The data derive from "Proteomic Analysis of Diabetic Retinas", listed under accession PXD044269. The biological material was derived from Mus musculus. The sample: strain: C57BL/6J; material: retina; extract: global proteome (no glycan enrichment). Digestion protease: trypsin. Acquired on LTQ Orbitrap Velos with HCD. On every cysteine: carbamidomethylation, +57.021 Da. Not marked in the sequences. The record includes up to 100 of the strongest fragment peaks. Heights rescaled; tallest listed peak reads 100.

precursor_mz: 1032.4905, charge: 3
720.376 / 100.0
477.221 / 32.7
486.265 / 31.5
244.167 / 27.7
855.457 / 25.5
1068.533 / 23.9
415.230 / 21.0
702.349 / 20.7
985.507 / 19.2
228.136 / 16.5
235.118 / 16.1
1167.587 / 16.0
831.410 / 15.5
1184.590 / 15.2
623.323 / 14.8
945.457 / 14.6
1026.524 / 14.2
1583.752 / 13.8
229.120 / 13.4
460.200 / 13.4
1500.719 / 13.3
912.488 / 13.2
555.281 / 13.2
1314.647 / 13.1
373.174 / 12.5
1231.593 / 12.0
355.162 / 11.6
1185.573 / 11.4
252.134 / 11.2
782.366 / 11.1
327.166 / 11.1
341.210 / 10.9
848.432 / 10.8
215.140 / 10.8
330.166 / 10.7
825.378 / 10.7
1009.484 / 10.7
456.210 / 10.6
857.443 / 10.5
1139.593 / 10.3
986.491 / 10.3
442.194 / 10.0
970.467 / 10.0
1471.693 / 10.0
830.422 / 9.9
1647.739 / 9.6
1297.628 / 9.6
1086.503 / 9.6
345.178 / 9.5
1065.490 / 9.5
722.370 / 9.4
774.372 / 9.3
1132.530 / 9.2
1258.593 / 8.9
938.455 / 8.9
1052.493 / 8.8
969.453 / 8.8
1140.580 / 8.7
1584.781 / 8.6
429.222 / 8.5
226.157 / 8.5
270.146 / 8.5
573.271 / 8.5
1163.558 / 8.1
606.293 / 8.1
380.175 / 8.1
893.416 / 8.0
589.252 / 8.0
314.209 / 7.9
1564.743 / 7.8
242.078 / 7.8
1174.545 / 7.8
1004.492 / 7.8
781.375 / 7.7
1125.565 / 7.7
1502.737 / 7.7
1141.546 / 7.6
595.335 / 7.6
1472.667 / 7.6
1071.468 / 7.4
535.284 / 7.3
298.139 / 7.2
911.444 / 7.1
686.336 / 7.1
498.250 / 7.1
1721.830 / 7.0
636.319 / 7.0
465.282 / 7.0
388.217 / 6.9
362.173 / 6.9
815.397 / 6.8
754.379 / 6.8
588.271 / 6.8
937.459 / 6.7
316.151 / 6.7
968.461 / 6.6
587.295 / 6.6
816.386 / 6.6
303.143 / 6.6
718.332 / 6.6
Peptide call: TVLDSGISELMTHM[Oxidation]WFVM[Oxidation]HQPHAGNPK (45%); TVLDSGISELM[Oxidation]THMWFVM[Oxidation]HQPHAGNPK (45%)
Too few site-determining ions to place the modification firmly.
Protein match: Alpha-crystallin A chain (Cryaa, P24622)
Organism: Mus musculus
Precursor neutral mass: 3094.450 Da
Assigned peaks, taking the likeliest candidate:
244.17 → y2+
298.14 → internal LDS-H2O
314.21 → b3+
316.15 → internal LDS
330.17 → internal ISE
345.18 → internal SGIS
415.23 → y4+
477.22 → internal PHAGN
486.27 → y5+
498.25 → b5-H2O+
555.28 → b6-H2O+
606.29 → y6-NH3+
623.32 → y6+
720.38 → y7+
774.37 → y13-NH3++
831.41 → y8-NH3+
848.43 → y8+
968.46 → y9-NH3+
985.51 → y9+
1068.53 → y10-CH4SO+
1132.53 → y10+
1231.59 → y11+
1564.74 → y13+